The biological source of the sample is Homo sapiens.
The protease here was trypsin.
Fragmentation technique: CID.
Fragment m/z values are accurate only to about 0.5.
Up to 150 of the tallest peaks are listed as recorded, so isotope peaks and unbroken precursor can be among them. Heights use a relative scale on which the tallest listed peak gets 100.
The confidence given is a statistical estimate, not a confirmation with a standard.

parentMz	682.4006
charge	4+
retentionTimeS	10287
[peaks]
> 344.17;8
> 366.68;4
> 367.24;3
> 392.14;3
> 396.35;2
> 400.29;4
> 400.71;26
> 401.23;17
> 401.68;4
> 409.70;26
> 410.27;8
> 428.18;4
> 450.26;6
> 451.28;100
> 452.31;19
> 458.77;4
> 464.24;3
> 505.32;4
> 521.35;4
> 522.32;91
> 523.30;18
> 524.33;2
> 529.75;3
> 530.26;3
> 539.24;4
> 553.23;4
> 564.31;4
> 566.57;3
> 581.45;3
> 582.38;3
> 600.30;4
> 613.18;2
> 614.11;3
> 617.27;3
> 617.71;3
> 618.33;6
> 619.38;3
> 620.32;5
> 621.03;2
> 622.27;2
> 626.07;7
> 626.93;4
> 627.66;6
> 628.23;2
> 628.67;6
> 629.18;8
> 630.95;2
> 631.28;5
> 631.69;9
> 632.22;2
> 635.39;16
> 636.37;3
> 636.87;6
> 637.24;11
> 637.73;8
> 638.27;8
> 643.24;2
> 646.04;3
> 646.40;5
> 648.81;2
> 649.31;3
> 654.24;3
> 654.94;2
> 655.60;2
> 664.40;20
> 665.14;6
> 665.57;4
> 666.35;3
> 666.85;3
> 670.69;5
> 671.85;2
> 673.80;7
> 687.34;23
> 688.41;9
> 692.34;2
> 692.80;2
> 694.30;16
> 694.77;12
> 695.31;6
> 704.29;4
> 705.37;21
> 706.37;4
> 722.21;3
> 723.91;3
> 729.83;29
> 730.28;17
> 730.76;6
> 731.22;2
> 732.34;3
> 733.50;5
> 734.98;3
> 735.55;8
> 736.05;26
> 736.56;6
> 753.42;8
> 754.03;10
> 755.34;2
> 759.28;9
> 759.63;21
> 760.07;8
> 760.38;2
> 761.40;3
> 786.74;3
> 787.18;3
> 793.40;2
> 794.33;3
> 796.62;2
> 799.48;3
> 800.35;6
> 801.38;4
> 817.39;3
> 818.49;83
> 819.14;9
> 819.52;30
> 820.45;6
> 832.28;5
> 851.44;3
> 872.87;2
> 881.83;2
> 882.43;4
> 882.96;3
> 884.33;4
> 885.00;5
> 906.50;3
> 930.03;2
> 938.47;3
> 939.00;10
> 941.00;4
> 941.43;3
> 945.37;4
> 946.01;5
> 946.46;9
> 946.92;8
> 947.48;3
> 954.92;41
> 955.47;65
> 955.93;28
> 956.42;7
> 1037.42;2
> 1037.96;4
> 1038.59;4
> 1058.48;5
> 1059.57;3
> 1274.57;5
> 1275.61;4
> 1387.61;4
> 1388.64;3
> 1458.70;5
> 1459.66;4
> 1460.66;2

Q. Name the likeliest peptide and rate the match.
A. [TMTpro]-SLLSIPNTDYIQLLSEIAK[TMTpro] (99%)

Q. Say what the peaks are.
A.
- b1, 392.14
- b5^2, 409.70
- y1, 451.28
- y1 iso1, 452.31
- y2, 522.32
- y2 iso1, 523.30
- y3, 635.39
- y3 iso1, 636.37
- b4-H2O, 687.34
- b4-H2O iso1, 688.41
- b4, 705.37
- b4 iso1, 706.37
- b5, 818.49
- y5, 851.44
- b14^2, 939.00
- y14^2, 955.47

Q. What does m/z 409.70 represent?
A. m/z 409.70 corresponds to b5^2, i.e. the first 5 residues (SLLSI), charge 2+.

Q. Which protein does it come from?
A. Interferon-inducible double-stranded RNA-dependent protein kinase activator A (PRKRA, O75569), residues 232 to 250.

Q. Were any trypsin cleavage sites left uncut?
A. Missed sites: 0.